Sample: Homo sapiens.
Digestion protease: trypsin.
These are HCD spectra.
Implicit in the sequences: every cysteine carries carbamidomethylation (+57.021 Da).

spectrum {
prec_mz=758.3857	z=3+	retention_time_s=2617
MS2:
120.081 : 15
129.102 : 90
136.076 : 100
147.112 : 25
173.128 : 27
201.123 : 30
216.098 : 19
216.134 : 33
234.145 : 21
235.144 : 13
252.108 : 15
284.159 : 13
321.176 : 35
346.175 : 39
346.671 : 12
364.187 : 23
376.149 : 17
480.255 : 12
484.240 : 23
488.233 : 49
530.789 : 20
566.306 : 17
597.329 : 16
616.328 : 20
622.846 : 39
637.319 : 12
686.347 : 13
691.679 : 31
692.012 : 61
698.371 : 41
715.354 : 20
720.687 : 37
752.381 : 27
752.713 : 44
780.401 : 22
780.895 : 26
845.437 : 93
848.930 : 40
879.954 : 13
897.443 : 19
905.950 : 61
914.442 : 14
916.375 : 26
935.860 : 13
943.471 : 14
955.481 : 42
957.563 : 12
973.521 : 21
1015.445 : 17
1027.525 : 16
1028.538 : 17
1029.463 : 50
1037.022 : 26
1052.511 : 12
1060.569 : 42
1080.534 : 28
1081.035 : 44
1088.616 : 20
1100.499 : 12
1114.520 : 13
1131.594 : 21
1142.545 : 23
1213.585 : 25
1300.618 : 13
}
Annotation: 136.076 imm Y, 845.437 y7, 129.102 y1-H2O, 692.012 y18^3+ M+1, 905.950 y16^2+, 1029.463 b9, 1081.035 y19^2+ M+1, 752.713 prec-NH3^3+, 1060.569 y9, 955.481 y17^2+, 848.930 y15^2+, 346.175 b3-H2O, 622.846 y11^2+, 216.134 int. SK, 691.679 y18^3+, 201.123 b2, 1080.534 y19^2+, 752.381 prec-H2O^3+, 173.128 a2, 1037.022 y18^2+, 1213.585 b11, 147.112 y1, 1142.545 b10, 364.187 b3, 780.401 y14^2+, 1131.594 y10, 530.789 y9^2+, 715.354 y6-NH3, 897.443 y16-NH3^2+, 566.306 y10^2+, 252.108 int. NH, 914.442 b8, 1300.618 b12
Interpretation: LSYVNHAEDLASKLLQCSPK, 90%
Modified residues: only the fixed ones; Elemental formula: C99H161N27O32S; Precursor mass error: -7.4 ppm; Backbone bonds with an ion: 13 of 19; Taxon: Homo sapiens; Neutral mass: 2272.135 Da